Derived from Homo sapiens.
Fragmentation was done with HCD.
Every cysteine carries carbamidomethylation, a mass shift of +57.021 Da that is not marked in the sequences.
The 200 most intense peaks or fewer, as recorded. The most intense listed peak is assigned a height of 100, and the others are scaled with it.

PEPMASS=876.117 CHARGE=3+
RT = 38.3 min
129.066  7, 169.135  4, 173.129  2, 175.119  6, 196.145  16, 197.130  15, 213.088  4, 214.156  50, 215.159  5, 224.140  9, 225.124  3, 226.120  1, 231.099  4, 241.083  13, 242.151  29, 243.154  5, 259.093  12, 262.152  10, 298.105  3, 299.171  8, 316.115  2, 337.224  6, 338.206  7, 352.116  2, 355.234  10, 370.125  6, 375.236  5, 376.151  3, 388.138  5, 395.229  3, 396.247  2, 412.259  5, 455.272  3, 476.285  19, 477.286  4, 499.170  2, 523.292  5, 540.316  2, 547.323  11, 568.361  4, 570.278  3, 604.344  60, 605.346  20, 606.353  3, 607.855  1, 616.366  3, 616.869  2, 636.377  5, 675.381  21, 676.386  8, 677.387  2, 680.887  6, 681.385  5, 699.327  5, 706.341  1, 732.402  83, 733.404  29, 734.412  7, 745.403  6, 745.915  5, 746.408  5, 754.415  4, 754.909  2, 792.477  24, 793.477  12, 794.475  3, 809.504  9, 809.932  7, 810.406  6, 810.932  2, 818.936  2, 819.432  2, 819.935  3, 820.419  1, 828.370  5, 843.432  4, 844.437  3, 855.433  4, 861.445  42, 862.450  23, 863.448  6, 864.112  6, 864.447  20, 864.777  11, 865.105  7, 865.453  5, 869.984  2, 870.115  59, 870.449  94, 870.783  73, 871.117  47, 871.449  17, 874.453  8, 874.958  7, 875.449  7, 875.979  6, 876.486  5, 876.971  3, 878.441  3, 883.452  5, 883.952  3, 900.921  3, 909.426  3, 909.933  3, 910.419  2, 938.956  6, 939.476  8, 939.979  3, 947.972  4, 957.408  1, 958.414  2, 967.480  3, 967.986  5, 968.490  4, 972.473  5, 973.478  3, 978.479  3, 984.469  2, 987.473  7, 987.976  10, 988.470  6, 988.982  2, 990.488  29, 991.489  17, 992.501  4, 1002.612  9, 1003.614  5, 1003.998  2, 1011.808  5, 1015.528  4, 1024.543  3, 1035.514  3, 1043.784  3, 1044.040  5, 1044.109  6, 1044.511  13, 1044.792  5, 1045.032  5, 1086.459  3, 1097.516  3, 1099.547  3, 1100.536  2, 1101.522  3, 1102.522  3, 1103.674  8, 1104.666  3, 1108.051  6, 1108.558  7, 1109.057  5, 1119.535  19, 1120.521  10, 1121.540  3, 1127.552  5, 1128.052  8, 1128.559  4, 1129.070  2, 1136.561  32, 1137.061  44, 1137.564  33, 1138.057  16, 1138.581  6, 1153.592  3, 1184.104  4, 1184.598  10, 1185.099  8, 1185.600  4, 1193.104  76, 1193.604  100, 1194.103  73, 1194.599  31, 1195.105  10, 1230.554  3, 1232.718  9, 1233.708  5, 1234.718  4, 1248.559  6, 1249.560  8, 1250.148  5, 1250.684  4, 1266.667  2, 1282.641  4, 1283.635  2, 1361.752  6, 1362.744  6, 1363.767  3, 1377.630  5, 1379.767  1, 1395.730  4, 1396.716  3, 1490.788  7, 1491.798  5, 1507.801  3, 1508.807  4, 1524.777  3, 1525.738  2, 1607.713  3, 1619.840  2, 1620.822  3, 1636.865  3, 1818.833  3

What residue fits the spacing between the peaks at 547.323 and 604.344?
A gap of 57.021 fits glycine (G), residue mass 57.021.

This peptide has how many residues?
Number of residues: 24.

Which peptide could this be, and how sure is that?
QILGQLRPLTEEEEEEGAGATLSR
Probability correct: 0.99

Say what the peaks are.
int. GA at 129.066, y1 at 175.119, int. TE-H2O at 213.088, a2 at 214.156, a2 iso1 at 215.159, b2-H2O at 224.140, b2-NH3 at 225.124, int. TE at 231.099, int. EE-H2O at 241.083, b2 at 242.151, b2 iso1 at 243.154, int. EE at 259.093, y2 at 262.152, int. EEG-H2O at 298.105, int. LGQ at 299.171, int. EEG at 316.115, b3-H2O at 337.224, b3-NH3 at 338.206, b3 at 355.234, int. EEE-H2O at 370.125, y3 at 375.236, int. EEE at 388.138, b4-NH3 at 395.229, b7-H2O++ at 396.247, b4 at 412.259, int. GQLR at 455.272, y4 at 476.285, y4 iso1 at 477.286, b5-NH3 at 523.292, b5 at 540.316, y5 at 547.323, int. PLTEE at 570.278, y6 at 604.344, y6 iso1 at 605.346, y6 iso2 at 606.353, b11-H2O++ at 616.366, b11-H2O++ iso1 at 616.869, b6-NH3 at 636.377, y7 at 675.381, y7 iso1 at 676.386, y7 iso2 at 677.387, b12-H2O++ at 680.887, b12-H2O++ iso1 at 681.385, int. PLTEEE at 699.327, y8 at 732.402, y8 iso1 at 733.404, y8 iso2 at 734.412, b13-H2O++ at 745.403, b13++ at 754.415, b13++ iso1 at 754.909, b7-NH3 at 792.477, b7-NH3 iso1 at 793.477, b7-NH3 iso2 at 794.475, b7 at 809.504, b14-H2O++ at 809.932, b14++ at 818.936, b14++ iso1 at 819.432, b14++ iso2 at 819.935, y9-H2O at 843.432, y9-H2O iso1 at 844.437, y9 at 861.445, y9 iso1 at 862.450, y9 iso2 at 863.448, precursor-H2O+++ at 870.115, precursor-H2O+++ iso1 at 870.449, precursor-H2O+++ iso2 at 870.783, precursor-H2O+++ iso3 at 871.117, b15-H2O++ at 874.453, b15-H2O++ iso1 at 874.958, b15++ at 883.452, b15++ iso1 at 883.952, y17-NH3++ at 900.921, y17++ at 909.426, y17++ iso1 at 909.933, b16++ at 947.972, b17-H2O++ at 967.480, b17-H2O++ iso1 at 967.986, b17-H2O++ iso2 at 968.490, y10-H2O at 972.473, y10-H2O iso1 at 973.478, y18-H2O++ at 978.479, y18++ at 987.473, y18++ iso1 at 987.976, y18++ iso2 at 988.470, y10 at 990.488, y10 iso1 at 991.489, b9-NH3 at 1002.612, b9-NH3 iso1 at 1003.614, y19-NH3++ at 1035.514, y11-H2O at 1101.522, y11-H2O iso1 at 1102.522, y20++ at 1108.051, y20++ iso1 at 1108.558, y20++ iso2 at 1109.057, y11 at 1119.535, y21-H2O++ at 1127.552, y21-NH3++ at 1128.052, y21-NH3++ iso1 at 1128.559, y21-NH3++ iso2 at 1129.070, y21++ at 1136.561, y21++ iso1 at 1137.061, y21++ iso2 at 1137.564, y21++ iso3 at 1138.057, y22-H2O++ at 1184.104, y22-NH3++ at 1184.598, y22-NH3++ iso1 at 1185.099, y22-NH3++ iso2 at 1185.600, y22++ at 1193.104, y22++ iso1 at 1193.604, y22++ iso2 at 1194.103, y22++ iso3 at 1194.599, y12-H2O at 1230.554, b12-NH3 at 1361.752, b12-NH3 iso1 at 1362.744, y13 at 1377.630, b13-NH3 at 1490.788, b13-NH3 iso1 at 1491.798, y15 at 1607.713, b14-NH3 at 1619.840, b14 at 1636.865